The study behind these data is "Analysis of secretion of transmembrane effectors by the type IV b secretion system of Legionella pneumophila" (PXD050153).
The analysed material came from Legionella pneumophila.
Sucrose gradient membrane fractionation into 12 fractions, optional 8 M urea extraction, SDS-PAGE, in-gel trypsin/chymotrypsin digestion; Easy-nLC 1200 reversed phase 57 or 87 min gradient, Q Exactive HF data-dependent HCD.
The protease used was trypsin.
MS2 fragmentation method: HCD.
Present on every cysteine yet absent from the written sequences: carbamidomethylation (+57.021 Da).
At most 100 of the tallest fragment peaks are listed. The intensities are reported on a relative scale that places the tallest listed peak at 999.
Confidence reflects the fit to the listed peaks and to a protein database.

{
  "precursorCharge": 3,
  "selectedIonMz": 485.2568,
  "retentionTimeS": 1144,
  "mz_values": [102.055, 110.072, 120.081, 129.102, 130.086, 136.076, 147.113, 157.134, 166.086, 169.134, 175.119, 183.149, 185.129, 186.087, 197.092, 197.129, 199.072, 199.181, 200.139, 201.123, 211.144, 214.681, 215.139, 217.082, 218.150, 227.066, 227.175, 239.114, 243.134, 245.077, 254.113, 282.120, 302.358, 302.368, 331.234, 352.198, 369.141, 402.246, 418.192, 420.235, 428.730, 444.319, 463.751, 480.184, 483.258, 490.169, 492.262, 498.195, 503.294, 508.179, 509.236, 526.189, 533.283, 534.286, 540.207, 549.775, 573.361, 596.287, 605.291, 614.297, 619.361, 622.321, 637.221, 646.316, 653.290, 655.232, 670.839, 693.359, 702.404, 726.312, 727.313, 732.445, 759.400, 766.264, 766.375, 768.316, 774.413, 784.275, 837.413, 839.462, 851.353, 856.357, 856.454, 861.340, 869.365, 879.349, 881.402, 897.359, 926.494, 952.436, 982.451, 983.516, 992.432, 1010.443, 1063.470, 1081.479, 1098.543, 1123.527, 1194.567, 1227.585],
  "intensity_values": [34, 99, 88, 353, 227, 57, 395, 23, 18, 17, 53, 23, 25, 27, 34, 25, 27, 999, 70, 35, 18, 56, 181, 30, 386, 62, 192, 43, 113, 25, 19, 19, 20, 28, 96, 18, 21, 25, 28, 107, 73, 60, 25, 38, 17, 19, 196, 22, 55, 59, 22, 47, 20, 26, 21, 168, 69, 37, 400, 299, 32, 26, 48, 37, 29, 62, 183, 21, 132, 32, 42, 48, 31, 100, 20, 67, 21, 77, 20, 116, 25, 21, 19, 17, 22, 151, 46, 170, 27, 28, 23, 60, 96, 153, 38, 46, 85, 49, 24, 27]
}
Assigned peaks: 102.055 -> imm(E) | 110.072 -> imm(H) | 129.102 -> y1-H2O | 130.086 -> y1-NH3 | 147.113 -> y1 | 157.134 -> int. LA-CO | 185.129 -> int. LA | 199.181 -> a2 | 200.139 -> y2-H2O | 201.123 -> y2-NH3 | 215.139 -> int. IE-CO | 217.082 -> int. ED-CO | 218.150 -> y2 | 227.066 -> int. ED-H2O | 227.175 -> b2 | 243.134 -> int. IE | 245.077 -> int. ED | 282.120 -> int. GSH | 331.234 -> y3 | 420.235 -> y7 2+ | 444.319 -> y4 | 463.751 -> y8 2+ | 483.258 -> y9-H2O 2+ | 492.262 -> y9 2+ | 509.236 -> int. HEEL | 549.775 -> y10 2+ | 573.361 -> y5 | 605.291 -> y11-H2O 2+ | 614.297 -> y11 2+ | 670.839 -> y12 2+ | 702.404 -> y6 | 839.462 -> y7 | 881.402 -> b8 | 926.494 -> y8 | 982.451 -> a9 | 983.516 -> y9 | 992.432 -> b9-H2O | 1010.443 -> b9 | 1098.543 -> y10 | 1123.527 -> b10 | 1227.585 -> y11
Best hit: IIEDGSHEELLAK
Confidence: 99%
Runners-up: none close
Chemical formula: C63H104N16O23
Calculated monoisotopic mass: 1452.7460 Da
Mass error: +1.7 ppm
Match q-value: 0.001
Measured neutral mass: 1452.749 Da
Residues the ladder does not order: none